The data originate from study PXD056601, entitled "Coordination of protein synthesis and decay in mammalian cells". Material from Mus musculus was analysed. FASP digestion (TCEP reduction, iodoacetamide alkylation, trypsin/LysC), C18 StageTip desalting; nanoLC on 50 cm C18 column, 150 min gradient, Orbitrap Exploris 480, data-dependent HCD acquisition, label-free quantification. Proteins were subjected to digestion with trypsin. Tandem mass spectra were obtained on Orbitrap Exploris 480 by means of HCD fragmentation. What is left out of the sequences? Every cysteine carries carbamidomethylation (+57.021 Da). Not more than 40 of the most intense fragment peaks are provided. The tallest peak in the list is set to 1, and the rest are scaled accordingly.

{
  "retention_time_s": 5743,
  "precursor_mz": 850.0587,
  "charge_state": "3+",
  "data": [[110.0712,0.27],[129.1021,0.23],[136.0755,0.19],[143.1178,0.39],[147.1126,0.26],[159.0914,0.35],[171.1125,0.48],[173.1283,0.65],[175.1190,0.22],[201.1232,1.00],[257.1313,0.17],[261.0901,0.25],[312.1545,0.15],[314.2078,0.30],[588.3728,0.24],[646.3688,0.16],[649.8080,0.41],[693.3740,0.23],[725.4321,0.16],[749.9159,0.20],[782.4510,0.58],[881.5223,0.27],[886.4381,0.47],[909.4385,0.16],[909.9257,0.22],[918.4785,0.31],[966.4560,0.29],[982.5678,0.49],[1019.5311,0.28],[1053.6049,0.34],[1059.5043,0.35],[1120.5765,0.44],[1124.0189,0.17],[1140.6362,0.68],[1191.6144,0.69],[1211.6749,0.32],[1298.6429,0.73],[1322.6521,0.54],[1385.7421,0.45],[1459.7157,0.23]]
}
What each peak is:
- 175.1190: y1 +R
- 646.3688: y5
- 918.4785: y8 +GSQ
- 1019.5311: y9 +T
- 1120.5765: y10 +T
- 1191.6144: y11 +A
- 1322.6521: y12 +M
- 1459.7157: y13 +H
- 909.4385: y17++
- 966.4560: y18++ +N
- 1059.5043: y19++ +W
- 1124.0189: y20++ +E
- 171.1125: b2 +VA
- 143.1178: a2
- 110.0712: imm. H
- 159.0914: imm. W
Putative IDs:
1. VAMEWNASEAHMATTGSQLCVVR	almost certain
Mods: only the fixed ones
Elemental formula: C106H170N32O35S3
Precursor error: -4.9 ppm
Intensity explained: 37%
Source protein: Processing of 1, ribonuclease P/MRP family, (S. cerevisiae) (Pop1, Q8K205)
Protein's organism: Mus musculus
Residues the ladder does not order: V1-A2, A7-A10, G16-Q18, L19-V22
Likely co-fragmented peptide: SLLSSASATVGHGLTAVK (2+, m/z 849.97): y1 147.1126, b2 201.1232, b3 314.2078, y6 588.3728, y7 725.4321, y8 782.4510, y9 881.5223, y10 982.5678, y11 1053.6049, y12 1140.6362, y13 1211.6749, y15 1385.7421